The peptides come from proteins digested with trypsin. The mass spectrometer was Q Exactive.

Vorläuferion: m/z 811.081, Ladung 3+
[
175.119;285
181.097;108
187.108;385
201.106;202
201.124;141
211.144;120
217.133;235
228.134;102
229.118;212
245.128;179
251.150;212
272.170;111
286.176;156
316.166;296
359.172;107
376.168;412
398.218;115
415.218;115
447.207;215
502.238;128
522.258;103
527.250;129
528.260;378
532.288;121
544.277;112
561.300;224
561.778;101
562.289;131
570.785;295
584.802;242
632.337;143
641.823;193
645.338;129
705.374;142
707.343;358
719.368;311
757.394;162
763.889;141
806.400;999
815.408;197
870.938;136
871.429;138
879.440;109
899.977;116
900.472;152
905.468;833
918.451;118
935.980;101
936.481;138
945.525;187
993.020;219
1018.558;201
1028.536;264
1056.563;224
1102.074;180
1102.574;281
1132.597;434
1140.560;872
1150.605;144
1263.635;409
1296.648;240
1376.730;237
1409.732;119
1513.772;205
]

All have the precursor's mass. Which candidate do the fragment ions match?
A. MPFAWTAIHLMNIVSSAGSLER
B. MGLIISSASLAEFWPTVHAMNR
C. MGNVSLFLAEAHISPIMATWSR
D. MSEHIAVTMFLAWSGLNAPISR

A

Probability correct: 99%
Peaks accounted for:
175.119 y1
187.108 internal-VS
201.106 a2
201.124 internal-SL
217.133 internal-PF-CO
228.134 internal-NI
245.128 internal-PF
251.150 internal-IH
286.176 internal-TAI
316.166 internal-PFA
359.172 internal-AWT
376.168 b3
447.207 b4
528.260 b9²⁺
544.277 y5-NH3
561.300 y5
584.802 b10²⁺
632.337 y6
707.343 b12²⁺
719.368 y7
757.394 y14²⁺
763.889 b13²⁺
806.400 y8
899.977 y17²⁺
900.472 y17²⁺+i
905.468 y9
918.451 b8
935.980 b17²⁺
936.481 b17²⁺+i
993.020 y18²⁺
1018.558 y10
1028.536 y19²⁺
1102.074 y20²⁺
1102.574 y20²⁺+i
1132.597 y11
1150.605 y21²⁺
1263.635 y12
1376.730 y13
1513.772 y14